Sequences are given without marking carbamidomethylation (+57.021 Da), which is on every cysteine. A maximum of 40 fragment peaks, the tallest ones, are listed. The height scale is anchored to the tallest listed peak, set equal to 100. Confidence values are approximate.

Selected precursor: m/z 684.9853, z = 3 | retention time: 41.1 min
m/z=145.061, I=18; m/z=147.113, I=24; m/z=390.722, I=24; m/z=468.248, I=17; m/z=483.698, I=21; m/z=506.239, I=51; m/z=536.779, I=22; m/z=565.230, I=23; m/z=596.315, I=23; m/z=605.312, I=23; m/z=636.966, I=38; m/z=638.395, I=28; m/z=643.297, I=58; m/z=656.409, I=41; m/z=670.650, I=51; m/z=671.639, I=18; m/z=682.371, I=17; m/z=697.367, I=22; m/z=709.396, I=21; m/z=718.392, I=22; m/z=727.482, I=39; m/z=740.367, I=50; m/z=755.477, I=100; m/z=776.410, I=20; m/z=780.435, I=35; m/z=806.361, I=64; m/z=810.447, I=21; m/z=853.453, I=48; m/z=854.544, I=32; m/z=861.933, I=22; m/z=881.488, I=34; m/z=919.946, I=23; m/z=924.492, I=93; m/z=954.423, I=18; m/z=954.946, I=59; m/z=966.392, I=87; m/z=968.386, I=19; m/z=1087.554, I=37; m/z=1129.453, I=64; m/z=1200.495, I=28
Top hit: (carb)-TPSRPSALAYCYHCAQK
P(correct): 99%
Mods: carbamylation on the N-terminus; Elemental formula: C87H133N27O27S2; Calculated monoisotopic mass: 2051.9306 Da; Intensity explained: 54%; Cleavages seen: 9 of 16; Protein: Zinc finger CCHC domain-containing protein 7 (ZCCHC7, Q8N3Z6); Protein positions: 340-356; Organism: Homo sapiens; Order not fixed by the main ion series: P2-A7, C14-Q16
Identified fragments:
- b(9), 924.49
- y(7), 966.39
- y(8), 1129.45
- y(6), 806.36
- y(16) 2+, 954.95
- y(5), 643.30
- y(4), 506.24
- b(7), 740.37
- b(8), 853.45
- y(16) 3+, 636.97
- b(10), 1087.55
- y(9), 1200.50
- y(1), 147.11
- PSRPSA internal, 596.32
- y(8) 2+, 565.23
- y(7) 2+, 483.70
- b(1), 145.06

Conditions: The sample was sourced from Homo sapiens. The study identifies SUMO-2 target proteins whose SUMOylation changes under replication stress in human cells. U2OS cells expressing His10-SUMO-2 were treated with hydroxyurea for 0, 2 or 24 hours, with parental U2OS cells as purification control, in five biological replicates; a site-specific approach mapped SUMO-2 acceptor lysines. The sample: strain: U2OS; treatment: hydroxyurea; time: 2 h; extract: His10-SUMO-2 conjugate purification (denaturing). The proteins were cleaved with trypsin. Method used for fragmentation: HCD.